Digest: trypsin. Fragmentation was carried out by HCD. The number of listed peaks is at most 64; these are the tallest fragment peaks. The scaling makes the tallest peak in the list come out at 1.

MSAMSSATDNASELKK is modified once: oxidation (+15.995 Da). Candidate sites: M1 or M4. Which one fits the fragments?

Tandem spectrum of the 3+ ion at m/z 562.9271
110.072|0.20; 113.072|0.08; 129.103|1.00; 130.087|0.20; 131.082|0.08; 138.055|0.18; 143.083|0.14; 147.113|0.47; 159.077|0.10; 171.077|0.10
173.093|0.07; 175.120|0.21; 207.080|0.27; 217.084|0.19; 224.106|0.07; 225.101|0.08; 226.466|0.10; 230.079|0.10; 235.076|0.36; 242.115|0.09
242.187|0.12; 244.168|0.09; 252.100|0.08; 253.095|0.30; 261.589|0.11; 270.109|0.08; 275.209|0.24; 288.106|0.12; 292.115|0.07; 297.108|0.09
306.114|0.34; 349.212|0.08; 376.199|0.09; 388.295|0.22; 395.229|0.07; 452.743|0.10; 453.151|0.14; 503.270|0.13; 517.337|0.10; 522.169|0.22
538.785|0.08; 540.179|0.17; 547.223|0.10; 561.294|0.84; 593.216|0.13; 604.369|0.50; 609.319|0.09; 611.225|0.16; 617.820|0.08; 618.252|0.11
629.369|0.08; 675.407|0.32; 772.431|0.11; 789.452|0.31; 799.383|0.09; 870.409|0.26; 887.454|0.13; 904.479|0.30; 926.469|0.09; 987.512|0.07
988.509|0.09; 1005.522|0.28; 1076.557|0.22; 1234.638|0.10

The site is M1, and the peptide is written M[Oxidation]SAMSSATDNASELKK. Take b2 at 235.076 and b3 at 306.114: this evidence fits M1 and not M4.

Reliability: 99%
Peak assignments: 147.113 is y1, 275.209 is y2, 388.295 is y3, 517.337 is y4, 604.369 is y5, 675.407 is y6, 789.452 is y7, 395.229 is y7(2+), 904.479 is y8, 452.743 is y8(2+), 1005.522 is y9, 503.270 is y9(2+), 1076.557 is y10, 538.785 is y10(2+), 235.076 is b2, 306.114 is b3, 611.225 is b6, 129.103 is y1-H2O, 130.087 is y1-NH3, 772.431 is y7-NH3, 887.454 is y8-NH3, 987.512 is y9-H2O, 988.509 is y9-NH3, 171.077 is b2-CH4SO, 242.115 is b3-CH4SO, 288.106 is b3-H2O, 547.223 is b6-CH4SO, 207.080 is a2, 131.082 is int. SA-CO, 159.077 is int. SA, 173.093 is int. AT, 217.084 is int. TD, 230.079 is int. DN, 242.187 is int. LK